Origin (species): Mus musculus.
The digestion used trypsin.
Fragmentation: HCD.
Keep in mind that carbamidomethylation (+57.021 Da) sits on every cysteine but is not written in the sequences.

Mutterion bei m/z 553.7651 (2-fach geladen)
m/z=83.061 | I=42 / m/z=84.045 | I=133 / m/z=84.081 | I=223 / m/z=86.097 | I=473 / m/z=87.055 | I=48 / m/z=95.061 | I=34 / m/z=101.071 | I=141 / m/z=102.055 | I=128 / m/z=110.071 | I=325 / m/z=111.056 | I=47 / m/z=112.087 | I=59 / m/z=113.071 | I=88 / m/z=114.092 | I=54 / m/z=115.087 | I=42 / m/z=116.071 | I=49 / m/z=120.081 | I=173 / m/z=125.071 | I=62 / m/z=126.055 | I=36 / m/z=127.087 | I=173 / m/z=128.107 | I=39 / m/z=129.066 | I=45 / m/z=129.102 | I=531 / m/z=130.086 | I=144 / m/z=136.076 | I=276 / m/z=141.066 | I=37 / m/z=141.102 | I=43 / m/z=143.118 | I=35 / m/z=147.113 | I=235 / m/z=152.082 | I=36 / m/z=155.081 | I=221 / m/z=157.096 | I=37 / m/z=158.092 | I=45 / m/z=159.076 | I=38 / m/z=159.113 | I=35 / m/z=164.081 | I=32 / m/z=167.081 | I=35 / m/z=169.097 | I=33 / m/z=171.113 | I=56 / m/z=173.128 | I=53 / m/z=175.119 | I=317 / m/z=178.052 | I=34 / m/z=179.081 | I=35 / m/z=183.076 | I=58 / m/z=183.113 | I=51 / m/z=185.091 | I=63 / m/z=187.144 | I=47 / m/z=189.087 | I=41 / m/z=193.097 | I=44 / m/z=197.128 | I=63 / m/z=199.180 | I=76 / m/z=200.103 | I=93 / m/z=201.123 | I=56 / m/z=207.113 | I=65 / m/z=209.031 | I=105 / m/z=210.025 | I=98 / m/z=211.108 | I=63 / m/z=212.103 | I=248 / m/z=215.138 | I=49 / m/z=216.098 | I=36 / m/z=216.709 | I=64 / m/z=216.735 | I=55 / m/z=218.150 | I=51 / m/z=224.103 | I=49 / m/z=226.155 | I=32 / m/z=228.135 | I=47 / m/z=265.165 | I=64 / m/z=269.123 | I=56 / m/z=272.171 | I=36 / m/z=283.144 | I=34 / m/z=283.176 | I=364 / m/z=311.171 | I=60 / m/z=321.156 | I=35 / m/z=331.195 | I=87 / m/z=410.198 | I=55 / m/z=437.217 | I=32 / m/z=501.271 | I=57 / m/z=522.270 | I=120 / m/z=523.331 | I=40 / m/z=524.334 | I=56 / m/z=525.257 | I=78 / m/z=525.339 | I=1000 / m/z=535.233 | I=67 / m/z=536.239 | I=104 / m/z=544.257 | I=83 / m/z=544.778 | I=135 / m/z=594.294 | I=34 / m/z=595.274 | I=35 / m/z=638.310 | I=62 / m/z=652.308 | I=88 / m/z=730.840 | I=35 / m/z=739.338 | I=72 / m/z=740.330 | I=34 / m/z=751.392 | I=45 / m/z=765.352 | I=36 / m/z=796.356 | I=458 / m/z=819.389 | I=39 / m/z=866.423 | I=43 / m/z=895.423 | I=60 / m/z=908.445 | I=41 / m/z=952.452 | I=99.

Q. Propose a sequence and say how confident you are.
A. GPGVGSGFSGER - 0.99

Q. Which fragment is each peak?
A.
| m/z | ion |
|---|---|
| 796.36 | y8 |
| 283.18 | a4 |
| 175.12 | y1 |
| 212.10 | b3 |
| 155.08 | b2 |
| 120.08 | immonium F |
| 127.09 | a2 |
| 84.05 | immonium E-H2O |
| 102.06 | immonium E |
| 952.45 | y10 |
| 652.31 | y6 |
| 525.26 | y11(2+) |
| 739.34 | y7 |
| 895.42 | y9 |
| 311.17 | b4 |
| 112.09 | immonium R-NH3 |
| 158.09 | y1-NH3 |
| 595.27 | y5 |
| 437.22 | b6-H2O |

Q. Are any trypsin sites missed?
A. None were missed.

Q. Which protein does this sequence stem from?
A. Protein HGH1 homolog (Hgh1, Q8C3I8), residues 3 to 14.